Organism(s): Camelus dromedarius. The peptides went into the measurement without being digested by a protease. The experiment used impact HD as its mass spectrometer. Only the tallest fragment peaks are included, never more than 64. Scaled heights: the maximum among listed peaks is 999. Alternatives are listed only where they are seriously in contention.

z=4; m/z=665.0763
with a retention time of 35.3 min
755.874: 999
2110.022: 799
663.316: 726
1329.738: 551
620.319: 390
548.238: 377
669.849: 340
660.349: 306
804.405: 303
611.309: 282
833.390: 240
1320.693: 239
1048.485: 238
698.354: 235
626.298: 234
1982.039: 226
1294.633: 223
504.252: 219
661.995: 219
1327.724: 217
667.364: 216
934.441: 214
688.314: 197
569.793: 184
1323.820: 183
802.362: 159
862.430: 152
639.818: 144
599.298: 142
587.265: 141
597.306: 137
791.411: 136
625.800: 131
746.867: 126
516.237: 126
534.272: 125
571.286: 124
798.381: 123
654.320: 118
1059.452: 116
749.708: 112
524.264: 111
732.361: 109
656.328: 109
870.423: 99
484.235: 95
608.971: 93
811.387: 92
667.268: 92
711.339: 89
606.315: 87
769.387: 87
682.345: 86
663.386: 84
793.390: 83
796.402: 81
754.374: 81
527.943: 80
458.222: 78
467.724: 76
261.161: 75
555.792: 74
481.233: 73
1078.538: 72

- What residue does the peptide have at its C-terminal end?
  Aspartate, written D.

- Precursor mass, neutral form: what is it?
  With 1.00728 as the proton mass, (m/z − 1.00728) × 4 = 2656.276 Da.

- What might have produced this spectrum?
  FIYSHYKQATVGDVNTERPGM(ox)LD (confidence 95%)

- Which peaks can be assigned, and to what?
  755.874 = b13(2+); 2110.022 = b18; 620.319 = b10(2+); 548.238 = y5; 669.849 = b11(2+); 804.405 = b21(3+); 611.309 = b10-18(2+); 833.390 = y7; 1320.693 = b11-18; 1048.485 = y9; 698.354 = b12(2+); 504.252 = b13(3+); 934.441 = y8; 569.793 = b9(2+); 862.430 = b15(2+); 746.867 = b13-18(2+); 516.237 = y9-17(2+); 534.272 = b8(2+); 608.971 = b16(3+); 811.387 = b6; 769.387 = y7-64; 793.390 = b6-18; 796.402 = b14-18(2+); 458.222 = int(RPGM(ox)); 467.724 = y8(2+); 261.161 = b2